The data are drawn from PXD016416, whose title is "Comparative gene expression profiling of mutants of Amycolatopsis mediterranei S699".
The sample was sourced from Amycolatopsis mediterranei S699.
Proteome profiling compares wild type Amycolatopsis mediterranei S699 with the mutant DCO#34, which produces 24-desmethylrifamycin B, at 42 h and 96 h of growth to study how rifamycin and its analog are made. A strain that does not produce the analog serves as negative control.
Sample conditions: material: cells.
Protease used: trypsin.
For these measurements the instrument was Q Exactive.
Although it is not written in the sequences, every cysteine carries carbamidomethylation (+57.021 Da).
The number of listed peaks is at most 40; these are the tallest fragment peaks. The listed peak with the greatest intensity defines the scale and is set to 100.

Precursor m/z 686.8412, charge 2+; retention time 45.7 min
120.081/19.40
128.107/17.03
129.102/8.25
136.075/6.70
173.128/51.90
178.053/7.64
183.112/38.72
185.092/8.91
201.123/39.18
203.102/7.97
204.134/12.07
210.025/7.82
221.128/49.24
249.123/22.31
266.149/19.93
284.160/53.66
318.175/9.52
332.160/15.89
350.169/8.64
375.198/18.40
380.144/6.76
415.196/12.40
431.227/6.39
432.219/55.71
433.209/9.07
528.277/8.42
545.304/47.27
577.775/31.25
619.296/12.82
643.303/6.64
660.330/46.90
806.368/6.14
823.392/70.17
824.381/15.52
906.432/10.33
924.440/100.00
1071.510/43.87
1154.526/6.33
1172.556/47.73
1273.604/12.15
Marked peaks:
204.134	y2 +GK
318.175	y3 +N
375.198	y4 +G
432.219	y5 +G
545.304	y6 +L
660.330	y7 +D
823.392	y8 +Y
924.440	y9 +T
1071.510	y10 +F
1172.556	y11 +T
1273.604	y12 +T
201.123	b2 +VT
129.102	y1-H2O
415.196	y5-NH3
528.277	y6-NH3
643.303	y7-NH3
806.368	y8-NH3
906.432	y9-H2O
577.775	y11-H2O(2+)
183.112	b2-H2O
284.160	b3-H2O
431.227	b4-H2O
173.128	a2
185.092	int TT-H2O
203.102	int TT
221.128	int TF-CO
249.123	int TF
332.160	int TTF-H2O
350.169	int TTF
380.144	int TYD
120.081	F immonium
136.075	Y immonium
Top hit: VTTFTYDLGGNGK, 99%
Mods: none; Chemical formula: C61H93N15O21; Monoisotopic mass: 1371.6670 Da; Mass error: +0.6 ppm; Matched intensity: 90%; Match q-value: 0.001; Protein: Dihydrolipoyl dehydrogenase (RAM_11050, A0A9R0NU49); Residues: 365-377; Neutral mass: 1371.668 Da; Cleavage: one end was not made by the enzyme